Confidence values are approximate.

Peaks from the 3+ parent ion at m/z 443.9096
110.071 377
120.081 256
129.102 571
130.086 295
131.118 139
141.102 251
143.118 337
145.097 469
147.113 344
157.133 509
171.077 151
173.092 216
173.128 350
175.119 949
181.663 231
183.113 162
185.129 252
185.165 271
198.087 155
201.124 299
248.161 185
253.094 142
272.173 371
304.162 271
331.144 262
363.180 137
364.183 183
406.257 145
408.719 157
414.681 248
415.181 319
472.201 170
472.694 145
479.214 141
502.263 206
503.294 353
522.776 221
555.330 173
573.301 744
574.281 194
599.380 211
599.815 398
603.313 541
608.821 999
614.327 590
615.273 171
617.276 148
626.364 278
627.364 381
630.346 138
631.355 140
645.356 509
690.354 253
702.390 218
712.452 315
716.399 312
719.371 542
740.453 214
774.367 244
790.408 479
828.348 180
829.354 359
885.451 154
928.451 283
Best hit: IATVENLREER - almost certain
PTMs: none; Calculated mass: 1328.7048 Da; Error: +1.6 ppm; Explained intensity: 26%; Cleavages seen: 7 of 10; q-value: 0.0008; Taxon: Mycobacterium tuberculosis; Measured neutral mass: 1328.707 Da
Fragment matches:
110.071 377 ?
120.081 256 ?
129.102 571 ?
130.086 295 ?
131.118 139 ?
141.102 251 ?
143.118 337 ?
145.097 469 ?
147.113 344 ?
157.133 509 a2
171.077 151 ?
173.092 216 ?
173.128 350 ?
175.119 949 y1
181.663 231 ?
183.113 162 ?
185.129 252 b2
185.165 271 ?
198.087 155 ?
201.124 299 ?
248.161 185 ?
253.094 142 ?
272.173 371 ?
304.162 271 y2
331.144 262 ?
363.180 137 ?
364.183 183 ?
406.257 145 ?
408.719 157 y6^2+
414.681 248 ?
415.181 319 ?
472.201 170 ?
472.694 145 ?
479.214 141 ?
502.263 206 ?
503.294 353 ?
522.776 221 y8^2+
555.330 173 ?
573.301 744 y9^2+
574.281 194 ?
599.380 211 ?
599.815 398 y10-H2O^2+
603.313 541 ?
608.821 999 y10^2+
614.327 590 ?
615.273 171 ?
617.276 148 ?
626.364 278 ?
627.364 381 ?
630.346 138 ?
631.355 140 ?
645.356 509 ?
690.354 253 ?
702.390 218 y5
712.452 315 ?
716.399 312 ?
719.371 542 ?
740.453 214 ?
774.367 244 ?
790.408 479 ?
828.348 180 ?
829.354 359 ?
885.451 154 ?
928.451 283 y7-NH3

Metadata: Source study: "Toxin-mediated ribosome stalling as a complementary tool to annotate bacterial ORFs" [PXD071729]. The biological source of the sample is Mycobacterium tuberculosis H37Rv. The protease here was trypsin. MS instrument: Orbitrap Eclipse.